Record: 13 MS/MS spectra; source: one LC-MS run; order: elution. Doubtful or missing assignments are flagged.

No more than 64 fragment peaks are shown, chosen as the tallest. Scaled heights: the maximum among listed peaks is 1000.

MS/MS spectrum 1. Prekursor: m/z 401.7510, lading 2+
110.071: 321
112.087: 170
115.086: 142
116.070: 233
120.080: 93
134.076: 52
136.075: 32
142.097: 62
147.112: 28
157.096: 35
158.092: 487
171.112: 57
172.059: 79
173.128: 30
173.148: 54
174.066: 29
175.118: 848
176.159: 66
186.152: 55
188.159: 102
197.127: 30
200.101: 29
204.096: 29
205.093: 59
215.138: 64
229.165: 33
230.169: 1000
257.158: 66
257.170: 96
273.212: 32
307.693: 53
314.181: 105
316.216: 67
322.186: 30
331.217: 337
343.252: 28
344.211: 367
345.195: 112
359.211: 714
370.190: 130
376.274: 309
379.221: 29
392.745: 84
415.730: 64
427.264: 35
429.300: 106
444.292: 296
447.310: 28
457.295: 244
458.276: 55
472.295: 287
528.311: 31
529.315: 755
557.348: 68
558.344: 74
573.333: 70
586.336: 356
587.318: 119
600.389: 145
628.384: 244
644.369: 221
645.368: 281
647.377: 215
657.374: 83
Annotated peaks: nothing assigned
Putative peptide: none found

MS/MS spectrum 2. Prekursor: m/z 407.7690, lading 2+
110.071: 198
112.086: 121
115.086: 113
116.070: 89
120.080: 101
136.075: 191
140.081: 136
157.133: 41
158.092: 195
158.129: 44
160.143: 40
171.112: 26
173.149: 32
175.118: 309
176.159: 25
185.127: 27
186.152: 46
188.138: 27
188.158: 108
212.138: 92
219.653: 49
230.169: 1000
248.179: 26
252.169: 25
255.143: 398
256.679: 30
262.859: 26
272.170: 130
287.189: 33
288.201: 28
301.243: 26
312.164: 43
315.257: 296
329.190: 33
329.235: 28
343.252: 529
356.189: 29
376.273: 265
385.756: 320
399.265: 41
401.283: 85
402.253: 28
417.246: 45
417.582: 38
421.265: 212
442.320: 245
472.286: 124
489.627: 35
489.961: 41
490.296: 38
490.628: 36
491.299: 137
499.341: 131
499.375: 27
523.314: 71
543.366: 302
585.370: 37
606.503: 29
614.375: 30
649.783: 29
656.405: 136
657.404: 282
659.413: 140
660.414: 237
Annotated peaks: nothing assigned
Putative peptide: unassigned

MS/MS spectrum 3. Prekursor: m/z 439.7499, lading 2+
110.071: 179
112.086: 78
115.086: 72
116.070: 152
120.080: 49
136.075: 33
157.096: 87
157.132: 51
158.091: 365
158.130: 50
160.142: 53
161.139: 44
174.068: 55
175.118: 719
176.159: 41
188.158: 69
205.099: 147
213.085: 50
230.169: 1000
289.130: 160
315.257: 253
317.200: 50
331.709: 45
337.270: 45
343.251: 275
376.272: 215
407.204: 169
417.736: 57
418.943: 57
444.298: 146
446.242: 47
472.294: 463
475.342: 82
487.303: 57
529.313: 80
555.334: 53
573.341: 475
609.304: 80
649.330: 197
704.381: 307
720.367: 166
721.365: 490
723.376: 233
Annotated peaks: nothing assigned
Putative peptide: not identified

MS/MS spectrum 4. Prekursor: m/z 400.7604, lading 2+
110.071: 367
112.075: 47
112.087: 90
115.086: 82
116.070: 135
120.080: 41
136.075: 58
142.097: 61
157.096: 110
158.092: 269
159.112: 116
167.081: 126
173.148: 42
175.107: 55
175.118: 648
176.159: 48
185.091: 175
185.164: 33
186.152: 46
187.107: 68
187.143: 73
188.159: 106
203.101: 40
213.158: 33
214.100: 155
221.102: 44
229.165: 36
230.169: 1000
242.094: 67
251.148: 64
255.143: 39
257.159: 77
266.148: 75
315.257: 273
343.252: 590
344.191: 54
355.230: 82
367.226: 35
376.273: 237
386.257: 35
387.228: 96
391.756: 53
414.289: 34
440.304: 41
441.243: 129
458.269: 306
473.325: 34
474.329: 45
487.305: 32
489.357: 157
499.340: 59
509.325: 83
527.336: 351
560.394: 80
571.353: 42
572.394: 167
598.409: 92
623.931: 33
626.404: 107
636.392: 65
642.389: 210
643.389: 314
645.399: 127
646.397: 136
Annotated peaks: nothing assigned
Putative peptide: no peptide assigned

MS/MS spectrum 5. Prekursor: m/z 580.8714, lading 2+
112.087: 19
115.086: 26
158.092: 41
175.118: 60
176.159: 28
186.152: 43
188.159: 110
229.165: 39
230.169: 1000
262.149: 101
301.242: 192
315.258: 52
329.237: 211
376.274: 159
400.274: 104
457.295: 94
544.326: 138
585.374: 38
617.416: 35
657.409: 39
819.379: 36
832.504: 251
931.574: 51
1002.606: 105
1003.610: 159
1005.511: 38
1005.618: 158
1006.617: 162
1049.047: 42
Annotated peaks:
y1	376.27
y3	617.42
y6	832.50
b1	329.24
b2	400.27
b3	457.30
b4	544.33
b5	657.41
a1	301.24
cleaved tag	230.17
Putative peptide: [TMT6plex]-VAGSLQK[TMT6plex]
Estimated confidence: likely, 80%

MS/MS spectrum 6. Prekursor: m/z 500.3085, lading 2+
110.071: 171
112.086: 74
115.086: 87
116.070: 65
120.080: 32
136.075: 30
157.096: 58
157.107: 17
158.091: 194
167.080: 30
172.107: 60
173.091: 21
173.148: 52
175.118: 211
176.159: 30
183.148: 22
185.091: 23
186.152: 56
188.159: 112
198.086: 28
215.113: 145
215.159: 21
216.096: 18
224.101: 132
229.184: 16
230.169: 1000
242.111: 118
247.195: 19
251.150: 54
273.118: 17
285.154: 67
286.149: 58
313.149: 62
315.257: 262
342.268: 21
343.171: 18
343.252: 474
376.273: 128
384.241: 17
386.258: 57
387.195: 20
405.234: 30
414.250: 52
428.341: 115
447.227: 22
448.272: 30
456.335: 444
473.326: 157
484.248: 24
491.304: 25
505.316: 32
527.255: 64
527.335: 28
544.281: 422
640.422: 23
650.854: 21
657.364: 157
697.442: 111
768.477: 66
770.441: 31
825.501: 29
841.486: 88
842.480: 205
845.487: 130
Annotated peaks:
y1	175.12
y5	447.23
y6	544.28
y7	657.36
b1	343.25
b2	456.34
b4	640.42
b5	697.44
b6	768.48
b7	825.50
y1-H2O	157.11
y1-NH3	158.09
y2-NH3	215.11
y3-NH3	286.15
y4-NH3	343.17
y6-NH3	527.26
a1	315.26
a2	428.34
parent-H2O^2+	491.30
int(PS-CO)	157.10
int(PS-H2O)	167.08
int(PS)	185.09
int(SGA-H2O)	198.09
int(SGA)	216.10
int(PSG-H2O)	224.10
int(PSG)	242.11
int(SGAG)	273.12
int(PSGA)	313.15
imm. R-NH3	112.09
cleaved tag	230.17
Putative peptide: [TMT6plex]-LIPSGAGR
Estimated confidence: probable, 95%

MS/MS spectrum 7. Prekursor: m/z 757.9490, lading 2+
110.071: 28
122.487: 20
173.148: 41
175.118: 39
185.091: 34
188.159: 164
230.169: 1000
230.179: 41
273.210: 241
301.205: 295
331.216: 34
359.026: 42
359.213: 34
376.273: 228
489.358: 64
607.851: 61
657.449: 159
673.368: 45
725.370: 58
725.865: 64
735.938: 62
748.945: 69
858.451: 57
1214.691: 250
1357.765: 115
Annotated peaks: nothing assigned
Putative peptide: unassigned

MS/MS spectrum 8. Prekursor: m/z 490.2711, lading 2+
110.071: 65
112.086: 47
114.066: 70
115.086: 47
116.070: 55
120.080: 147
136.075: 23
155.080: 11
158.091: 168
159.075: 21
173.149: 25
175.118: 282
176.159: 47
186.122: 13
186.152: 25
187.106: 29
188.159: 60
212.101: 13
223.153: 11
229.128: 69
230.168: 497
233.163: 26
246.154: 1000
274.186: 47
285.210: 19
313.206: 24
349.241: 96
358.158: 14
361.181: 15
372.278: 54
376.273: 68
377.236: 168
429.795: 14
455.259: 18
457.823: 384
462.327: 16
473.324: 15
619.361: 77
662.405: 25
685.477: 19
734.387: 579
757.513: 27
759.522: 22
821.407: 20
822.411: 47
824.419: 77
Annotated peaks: nothing assigned
Putative peptide: unidentified

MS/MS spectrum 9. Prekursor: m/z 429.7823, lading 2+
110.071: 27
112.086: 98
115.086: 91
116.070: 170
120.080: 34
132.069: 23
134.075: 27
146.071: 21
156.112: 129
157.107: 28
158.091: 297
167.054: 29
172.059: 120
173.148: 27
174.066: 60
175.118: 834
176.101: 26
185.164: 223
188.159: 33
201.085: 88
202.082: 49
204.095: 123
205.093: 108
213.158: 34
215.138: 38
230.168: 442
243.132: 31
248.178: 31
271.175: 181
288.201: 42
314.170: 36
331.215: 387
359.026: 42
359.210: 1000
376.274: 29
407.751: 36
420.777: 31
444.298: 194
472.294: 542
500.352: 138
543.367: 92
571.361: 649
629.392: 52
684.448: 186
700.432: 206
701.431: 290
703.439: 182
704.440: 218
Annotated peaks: nothing assigned
Putative peptide: none found

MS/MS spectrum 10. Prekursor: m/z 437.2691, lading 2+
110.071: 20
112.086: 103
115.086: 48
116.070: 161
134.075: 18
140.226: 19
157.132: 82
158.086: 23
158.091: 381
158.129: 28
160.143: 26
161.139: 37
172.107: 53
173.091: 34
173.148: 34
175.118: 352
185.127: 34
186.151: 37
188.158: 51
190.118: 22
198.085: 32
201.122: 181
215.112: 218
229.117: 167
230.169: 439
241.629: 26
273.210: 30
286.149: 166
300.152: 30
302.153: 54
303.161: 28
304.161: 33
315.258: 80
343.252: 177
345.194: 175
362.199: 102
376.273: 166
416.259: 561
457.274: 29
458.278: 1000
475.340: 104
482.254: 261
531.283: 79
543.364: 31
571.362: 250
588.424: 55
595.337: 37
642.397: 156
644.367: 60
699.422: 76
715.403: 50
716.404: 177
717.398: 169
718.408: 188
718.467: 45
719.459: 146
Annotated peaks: nothing assigned
Putative peptide: no confident match

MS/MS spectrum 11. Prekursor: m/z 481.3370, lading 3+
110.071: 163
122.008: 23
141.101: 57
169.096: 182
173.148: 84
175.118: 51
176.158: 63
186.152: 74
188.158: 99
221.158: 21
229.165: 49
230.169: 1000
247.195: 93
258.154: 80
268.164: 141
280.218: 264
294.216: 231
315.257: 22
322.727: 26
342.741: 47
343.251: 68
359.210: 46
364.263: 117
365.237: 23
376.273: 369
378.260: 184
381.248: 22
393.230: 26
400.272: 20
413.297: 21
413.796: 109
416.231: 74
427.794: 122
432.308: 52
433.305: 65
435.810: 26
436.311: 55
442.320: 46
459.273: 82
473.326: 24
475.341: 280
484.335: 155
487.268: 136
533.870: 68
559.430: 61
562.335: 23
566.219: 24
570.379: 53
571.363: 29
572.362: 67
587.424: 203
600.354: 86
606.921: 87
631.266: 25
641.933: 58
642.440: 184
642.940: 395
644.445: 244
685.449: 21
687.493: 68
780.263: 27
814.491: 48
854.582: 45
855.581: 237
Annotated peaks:
y1	376.27
y2	475.34
y4	687.49
y6	855.58
b1	587.42
b1^2+	294.22
b2^2+	342.74
b3^2+	378.26
b4	854.58
b4^2+	427.79
b5^2+	484.34
b6^2+	533.87
a1	559.43
int(PAV)	268.16
int(PAVL)	381.25
cleaved tag	230.17
Putative peptide: [TMT6plex]-K[TMT6plex]PAVLVK[TMT6plex]
Estimated confidence: probable, 85%

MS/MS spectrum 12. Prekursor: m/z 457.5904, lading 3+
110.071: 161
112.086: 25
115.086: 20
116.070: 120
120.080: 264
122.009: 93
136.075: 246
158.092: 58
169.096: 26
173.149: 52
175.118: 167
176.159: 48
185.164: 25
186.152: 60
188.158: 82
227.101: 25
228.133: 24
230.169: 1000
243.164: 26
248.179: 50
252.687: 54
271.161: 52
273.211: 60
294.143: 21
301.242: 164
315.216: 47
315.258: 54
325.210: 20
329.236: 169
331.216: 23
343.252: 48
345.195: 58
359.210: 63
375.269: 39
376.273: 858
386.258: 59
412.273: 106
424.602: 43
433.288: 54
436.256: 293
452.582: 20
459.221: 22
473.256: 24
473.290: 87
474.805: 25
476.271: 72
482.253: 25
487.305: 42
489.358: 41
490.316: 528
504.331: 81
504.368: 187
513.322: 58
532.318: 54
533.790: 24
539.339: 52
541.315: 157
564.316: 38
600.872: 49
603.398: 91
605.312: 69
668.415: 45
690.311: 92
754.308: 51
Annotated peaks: nothing assigned
Putative peptide: no peptide assigned

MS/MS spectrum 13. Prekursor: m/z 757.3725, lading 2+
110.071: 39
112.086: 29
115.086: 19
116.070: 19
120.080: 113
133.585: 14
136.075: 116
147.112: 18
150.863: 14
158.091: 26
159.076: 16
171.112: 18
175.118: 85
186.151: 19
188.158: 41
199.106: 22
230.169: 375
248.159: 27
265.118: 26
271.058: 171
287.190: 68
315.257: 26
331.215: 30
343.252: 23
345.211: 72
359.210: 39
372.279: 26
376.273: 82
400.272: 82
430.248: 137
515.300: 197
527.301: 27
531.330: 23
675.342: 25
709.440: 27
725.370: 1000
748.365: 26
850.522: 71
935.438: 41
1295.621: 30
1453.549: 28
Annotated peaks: nothing assigned
Putative peptide: none found

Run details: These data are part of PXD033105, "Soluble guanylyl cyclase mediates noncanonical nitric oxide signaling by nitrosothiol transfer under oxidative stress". The study covers Mus musculus and Rattus norvegicus. Proteins were subjected to digestion with trypsin. MS instrument: Q Exactive HF.